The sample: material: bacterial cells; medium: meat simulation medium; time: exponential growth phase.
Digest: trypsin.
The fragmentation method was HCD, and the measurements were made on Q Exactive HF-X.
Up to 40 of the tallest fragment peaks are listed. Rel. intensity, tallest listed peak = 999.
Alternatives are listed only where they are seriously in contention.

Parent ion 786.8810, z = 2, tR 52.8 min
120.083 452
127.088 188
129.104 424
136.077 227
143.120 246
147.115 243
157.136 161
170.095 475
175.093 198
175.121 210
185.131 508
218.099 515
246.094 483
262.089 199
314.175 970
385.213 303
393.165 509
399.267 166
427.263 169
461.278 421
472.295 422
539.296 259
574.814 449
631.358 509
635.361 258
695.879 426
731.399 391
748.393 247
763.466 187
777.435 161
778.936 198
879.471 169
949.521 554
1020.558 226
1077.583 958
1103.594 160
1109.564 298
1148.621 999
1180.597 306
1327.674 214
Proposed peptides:
* NMFATESIW(diox)NSIK - 0.85
Modifications: dioxidation on W9; Calculated monoisotopic mass: 1571.7290 Da; Precursor error: +11.7 ppm; Share of listed intensity explained: 28%; Bonds covered: 6 of 12; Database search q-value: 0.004; Residues whose order the peaks leave open: N1-M2, T5-E6, S7-W9, N10-I12
Interpreted peaks:
218.099: a2
393.165: b3
246.094: b2
120.083: F immonium
129.104: y1-H2O
461.278: y4
1180.597: y10
1109.564: y9
147.115: y1
1327.674: y11
879.471: y7